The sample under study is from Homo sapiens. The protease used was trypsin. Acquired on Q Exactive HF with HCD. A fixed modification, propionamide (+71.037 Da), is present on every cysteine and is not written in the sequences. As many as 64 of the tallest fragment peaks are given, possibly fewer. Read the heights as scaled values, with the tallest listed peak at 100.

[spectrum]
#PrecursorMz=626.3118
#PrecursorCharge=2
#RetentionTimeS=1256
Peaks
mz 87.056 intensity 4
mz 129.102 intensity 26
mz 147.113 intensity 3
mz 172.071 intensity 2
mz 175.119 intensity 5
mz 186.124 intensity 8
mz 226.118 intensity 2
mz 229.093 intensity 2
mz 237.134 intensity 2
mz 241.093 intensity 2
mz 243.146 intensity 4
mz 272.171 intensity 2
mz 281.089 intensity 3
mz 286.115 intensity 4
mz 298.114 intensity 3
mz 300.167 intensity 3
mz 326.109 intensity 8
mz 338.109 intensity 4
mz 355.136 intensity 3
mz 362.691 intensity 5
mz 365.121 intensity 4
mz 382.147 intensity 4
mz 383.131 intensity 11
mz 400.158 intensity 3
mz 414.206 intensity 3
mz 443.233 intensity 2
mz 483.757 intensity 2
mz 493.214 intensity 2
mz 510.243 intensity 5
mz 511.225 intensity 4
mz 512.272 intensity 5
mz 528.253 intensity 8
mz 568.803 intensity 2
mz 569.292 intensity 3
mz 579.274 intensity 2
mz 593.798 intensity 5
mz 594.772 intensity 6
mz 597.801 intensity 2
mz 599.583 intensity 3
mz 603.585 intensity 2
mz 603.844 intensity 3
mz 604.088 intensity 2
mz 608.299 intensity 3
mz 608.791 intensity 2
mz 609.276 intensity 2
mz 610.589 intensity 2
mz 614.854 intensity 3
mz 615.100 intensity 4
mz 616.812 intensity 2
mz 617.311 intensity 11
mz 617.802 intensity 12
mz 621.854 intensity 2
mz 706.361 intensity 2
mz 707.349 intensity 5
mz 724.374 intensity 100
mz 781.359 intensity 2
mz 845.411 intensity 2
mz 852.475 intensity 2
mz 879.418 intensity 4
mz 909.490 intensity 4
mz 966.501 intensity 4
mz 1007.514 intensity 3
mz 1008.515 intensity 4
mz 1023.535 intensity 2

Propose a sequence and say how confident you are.
GGNGGGKPPSGPNR
Match confidence: firm, 99%
Competing matches: nothing close

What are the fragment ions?
87.056 (a2), 172.071 (int. GN), 175.119 (y1), 186.124 (int. GK), 229.093 (b3), 243.146 (int. GGK), 286.115 (b4), 300.167 (int. GGGK), 326.109 (b5-NH3), 362.691 (y7^2), 382.147 (b6-H2O), 383.131 (b6-NH3), 400.158 (b6), 443.233 (y4), 483.757 (y10^2), 510.243 (b7-H2O), 511.225 (b7-NH3), 512.272 (y11^2), 528.253 (b7), 569.292 (y12^2), 597.801 (y13^2), 617.311 (precursor-H2O^2), 617.802 (precursor-NH3^2), 706.361 (y7-H2O), 707.349 (y7-NH3), 724.374 (y7), 852.475 (y8), 909.490 (y9), 966.501 (y10), 1023.535 (y11)